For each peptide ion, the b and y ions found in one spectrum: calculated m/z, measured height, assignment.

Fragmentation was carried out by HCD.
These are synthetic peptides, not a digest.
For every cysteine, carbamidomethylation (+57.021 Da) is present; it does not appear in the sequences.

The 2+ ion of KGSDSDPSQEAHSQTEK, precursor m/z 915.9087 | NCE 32
377.203 97 y3
388.183 212 b4
590.242 999 b6
592.294 199 y5
620.265 80 b12^2+
621.291 79 y11^2+
729.353 124 y6
778.335 112 b15^2+
800.390 119 y7
823.350 66 y15^2+
842.856 185 b16^2+
851.861 187 y16^2+
1031.428 79 b10
1102.465 107 b11
1239.524 157 b12
1241.576 803 y11
1443.635 90 y13

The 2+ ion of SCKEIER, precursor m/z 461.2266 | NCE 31
175.119 228 y1
248.070 273 b2
304.162 101 y2
337.695 193 y5^2+
376.165 27 b3
417.246 282 y3
417.711 424 y6^2+
505.208 94 b4
546.288 762 y4
618.292 25 b5
674.383 999 y5
834.414 31 y6

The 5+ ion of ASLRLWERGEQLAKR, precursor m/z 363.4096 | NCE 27
159.076 88 b2
175.119 660 y1
187.629 97 y3^2+
244.171 108 y4^2+
303.214 501 y2
308.200 41 y5^2+
319.858 78 y8^3+
338.194 21 b8^3+
362.872 229 y9^3+
374.251 999 y3
401.233 33 y7^2+
424.898 50 y10^3+
428.262 41 b4
462.593 40 y11^3+
479.283 71 y8^2+
487.335 283 y4
514.627 131 y12^3+
535.299 96 b9^2+
543.804 97 y9^2+
546.974 63 b14^3+
552.322 137 y13^3+
636.844 87 y10^2+
693.386 26 y11^2+
720.391 33 b12^2+

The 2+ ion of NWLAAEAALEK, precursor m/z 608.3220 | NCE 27
147.113 43 y1
276.155 31 y2
301.130 611 b2
389.239 48 y3
414.214 458 b3
458.261 12 y9^2+
460.277 46 y4
485.251 52 b4
531.314 76 y5
551.301 21 y10^2+
556.288 54 b5
660.356 119 y6
685.330 11 b6
731.393 368 y7
802.430 960 y8
915.515 999 y9
1101.594 8 y10

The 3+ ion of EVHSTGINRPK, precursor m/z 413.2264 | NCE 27
147.113 87 y1
244.166 89 y2
257.658 48 y4^2+
342.711 116 y6^2+
366.177 74 b3
393.235 45 y7^2+
400.267 61 y3
436.751 310 y8^2+
505.281 532 y9^2+
514.310 999 y4
546.283 127 b10^2+
554.815 42 y10^2+
611.278 289 b6
627.394 81 y5
684.415 154 y6
785.463 102 y7
872.495 60 y8

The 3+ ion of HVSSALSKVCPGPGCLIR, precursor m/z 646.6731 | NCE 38
175.119 766 y1
237.135 599 b2
401.287 54 y3
435.237 146 y8^2+
482.236 71 b5
595.320 81 b6
618.339 82 y5
682.352 80 b7
715.392 246 y6
772.413 304 y7
869.466 999 y8
1029.497 523 y9
1128.565 215 y10
1256.660 72 y11